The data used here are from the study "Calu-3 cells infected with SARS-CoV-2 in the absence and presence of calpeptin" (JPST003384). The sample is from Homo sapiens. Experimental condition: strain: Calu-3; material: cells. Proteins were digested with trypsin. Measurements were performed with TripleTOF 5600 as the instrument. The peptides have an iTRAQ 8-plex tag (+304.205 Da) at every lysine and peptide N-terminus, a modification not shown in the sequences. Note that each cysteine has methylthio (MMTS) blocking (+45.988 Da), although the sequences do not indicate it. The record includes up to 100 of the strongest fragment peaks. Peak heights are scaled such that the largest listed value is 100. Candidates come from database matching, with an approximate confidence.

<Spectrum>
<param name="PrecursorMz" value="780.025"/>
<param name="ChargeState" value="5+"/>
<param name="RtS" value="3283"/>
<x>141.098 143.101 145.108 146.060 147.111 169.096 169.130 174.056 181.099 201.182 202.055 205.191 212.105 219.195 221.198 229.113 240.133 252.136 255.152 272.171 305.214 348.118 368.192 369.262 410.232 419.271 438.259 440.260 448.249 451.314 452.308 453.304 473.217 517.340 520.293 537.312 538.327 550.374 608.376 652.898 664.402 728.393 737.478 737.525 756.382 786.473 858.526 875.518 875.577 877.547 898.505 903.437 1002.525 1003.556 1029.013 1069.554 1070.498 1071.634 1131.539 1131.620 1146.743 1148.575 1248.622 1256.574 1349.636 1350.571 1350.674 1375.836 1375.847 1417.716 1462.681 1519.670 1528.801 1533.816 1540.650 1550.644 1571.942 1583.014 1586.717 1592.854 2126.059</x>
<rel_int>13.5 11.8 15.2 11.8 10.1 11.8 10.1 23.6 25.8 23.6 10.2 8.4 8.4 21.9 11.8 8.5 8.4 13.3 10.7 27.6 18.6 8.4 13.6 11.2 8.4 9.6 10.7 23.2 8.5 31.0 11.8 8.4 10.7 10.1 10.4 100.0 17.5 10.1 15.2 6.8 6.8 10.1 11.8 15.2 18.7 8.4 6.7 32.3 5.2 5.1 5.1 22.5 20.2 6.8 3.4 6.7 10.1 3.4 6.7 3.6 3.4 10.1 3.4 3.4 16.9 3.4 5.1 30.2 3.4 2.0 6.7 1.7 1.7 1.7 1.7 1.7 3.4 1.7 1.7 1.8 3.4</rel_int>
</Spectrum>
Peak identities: 272.171 = y2; 440.260 = y4; 537.312 = y5; 1069.554 = y10; 737.525 = b1; 369.262 = b1^2+; 453.304 = b3^2+; 517.340 = b5^2+; 1146.743 = b6; 652.898 = b8^2+; 1375.847 = b9; 1571.942 = b11; 520.293 = y5-NH3; 608.376 = b7-H2O^2+; 240.133 = internal PAA; 368.192 = internal PAAGA; 305.214 = tag ion
Likeliest peptide: KPAAGLSAAPVPTAPAAGAPLM[+15.9949]DFGNDFVPPAPR (80%) or none of these (20%)